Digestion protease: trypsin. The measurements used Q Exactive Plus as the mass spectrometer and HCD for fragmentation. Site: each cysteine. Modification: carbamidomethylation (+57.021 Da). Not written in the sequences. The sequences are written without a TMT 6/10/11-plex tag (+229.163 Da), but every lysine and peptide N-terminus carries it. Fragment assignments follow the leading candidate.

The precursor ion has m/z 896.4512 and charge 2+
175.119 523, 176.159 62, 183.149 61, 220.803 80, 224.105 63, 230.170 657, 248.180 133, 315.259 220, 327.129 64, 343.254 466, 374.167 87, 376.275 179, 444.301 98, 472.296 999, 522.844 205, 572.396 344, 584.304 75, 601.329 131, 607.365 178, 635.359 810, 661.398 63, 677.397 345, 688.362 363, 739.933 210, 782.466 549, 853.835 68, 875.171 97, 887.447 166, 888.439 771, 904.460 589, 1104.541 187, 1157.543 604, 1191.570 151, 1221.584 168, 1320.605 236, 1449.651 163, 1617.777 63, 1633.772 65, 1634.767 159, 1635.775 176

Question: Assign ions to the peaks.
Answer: 175.119 = y1, 601.329 = y5, 688.362 = y6, 888.439 = y8, 1157.543 = y11, 1320.605 = y12, 1449.651 = y13, 343.254 = b1, 472.296 = b2, 635.359 = b3, 904.460 = b6, 1104.541 = b8, 1191.570 = b9, 1617.777 = b13, 374.167 = y3-NH3, 584.304 = y5-NH3, 315.259 = a1, 444.301 = a2, 607.365 = a3, 887.447 = precursor-H2O^2, 230.170 = intact tag

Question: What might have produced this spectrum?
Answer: LEYPGDAESPLSER 0.99

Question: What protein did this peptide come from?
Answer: DUF4445 domain-containing protein (E8L03_19025, A0ABX6NJQ4), residues 240 to 253 (other genes whose proteins hold it: 1).

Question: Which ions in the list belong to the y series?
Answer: y1, y5, y6, y8, y11, y12 and y13.